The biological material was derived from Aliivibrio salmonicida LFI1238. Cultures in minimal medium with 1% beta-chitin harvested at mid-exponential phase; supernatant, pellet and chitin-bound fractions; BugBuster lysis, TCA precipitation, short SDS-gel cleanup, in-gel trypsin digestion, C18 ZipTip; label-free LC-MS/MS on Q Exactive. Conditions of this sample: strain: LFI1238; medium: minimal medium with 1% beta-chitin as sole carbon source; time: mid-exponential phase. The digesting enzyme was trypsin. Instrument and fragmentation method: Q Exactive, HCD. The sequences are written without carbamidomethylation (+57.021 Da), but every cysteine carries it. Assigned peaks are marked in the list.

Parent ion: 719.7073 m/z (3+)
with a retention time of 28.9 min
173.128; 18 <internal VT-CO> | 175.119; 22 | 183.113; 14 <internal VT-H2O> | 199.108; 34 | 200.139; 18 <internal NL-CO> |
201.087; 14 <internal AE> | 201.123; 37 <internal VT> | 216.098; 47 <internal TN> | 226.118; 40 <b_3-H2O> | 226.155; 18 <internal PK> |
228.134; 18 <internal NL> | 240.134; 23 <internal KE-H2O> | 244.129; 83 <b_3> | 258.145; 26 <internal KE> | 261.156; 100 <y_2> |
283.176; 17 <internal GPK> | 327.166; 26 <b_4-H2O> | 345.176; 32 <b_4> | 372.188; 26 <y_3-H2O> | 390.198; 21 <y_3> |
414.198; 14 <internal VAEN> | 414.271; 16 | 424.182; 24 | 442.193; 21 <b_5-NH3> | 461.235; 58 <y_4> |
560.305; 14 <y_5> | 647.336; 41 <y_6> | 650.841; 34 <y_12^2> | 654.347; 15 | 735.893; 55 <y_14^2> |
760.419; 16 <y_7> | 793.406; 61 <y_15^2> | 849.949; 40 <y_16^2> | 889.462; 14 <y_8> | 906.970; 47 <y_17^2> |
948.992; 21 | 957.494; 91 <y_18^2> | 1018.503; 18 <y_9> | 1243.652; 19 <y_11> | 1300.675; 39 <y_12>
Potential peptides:
  SGVTNLDGIGPKEEISVAENK | secure
Molecular formula: C91H153N25O35; Error: +1.8 ppm; Intensity explained: 90%; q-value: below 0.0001; Precursor neutral mass: 2156.100 Da; Stretches of unproven order: S1-V3, G8-I9, P11-K12, N20-K21